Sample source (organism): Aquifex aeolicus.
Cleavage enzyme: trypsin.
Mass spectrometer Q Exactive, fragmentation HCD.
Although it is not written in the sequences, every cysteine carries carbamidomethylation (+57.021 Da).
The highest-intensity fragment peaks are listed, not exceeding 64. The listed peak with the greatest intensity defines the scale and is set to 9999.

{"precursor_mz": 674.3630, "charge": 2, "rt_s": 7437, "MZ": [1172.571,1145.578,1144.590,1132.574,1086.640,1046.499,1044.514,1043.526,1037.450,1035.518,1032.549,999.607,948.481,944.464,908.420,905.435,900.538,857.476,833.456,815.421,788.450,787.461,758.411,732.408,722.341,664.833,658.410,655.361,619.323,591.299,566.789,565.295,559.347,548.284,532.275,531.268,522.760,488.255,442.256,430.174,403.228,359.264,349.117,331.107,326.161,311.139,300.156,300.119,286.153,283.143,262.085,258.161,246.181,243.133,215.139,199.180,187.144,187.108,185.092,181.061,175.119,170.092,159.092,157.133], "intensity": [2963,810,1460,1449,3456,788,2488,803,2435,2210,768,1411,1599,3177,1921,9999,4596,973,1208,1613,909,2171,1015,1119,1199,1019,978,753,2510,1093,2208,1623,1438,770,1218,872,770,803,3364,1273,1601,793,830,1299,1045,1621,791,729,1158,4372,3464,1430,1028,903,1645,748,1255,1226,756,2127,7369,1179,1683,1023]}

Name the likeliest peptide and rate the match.
1) NM(+15.99)SVLEVAELVK - high, 99%

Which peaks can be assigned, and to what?
246.181,y2
262.085,b2
300.156,int. EVA
331.107,b3-H2O
349.117,b3
359.264,y3
430.174,b4-H2O
442.256,y8-NH3^2
559.347,y5
658.410,y6
787.461,y7
900.538,y8
999.607,y9
1086.640,y10

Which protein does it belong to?
Large ribosomal subunit protein bL12 (rplL, P0A466), residues 15 to 26.

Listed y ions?
y2, y3, y5, y6, y7, y8, y9 and y10.

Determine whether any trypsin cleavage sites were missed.
The peptide contains none.

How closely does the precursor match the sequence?
Calculated m/z 674.3631 implies an error of -0.1 ppm.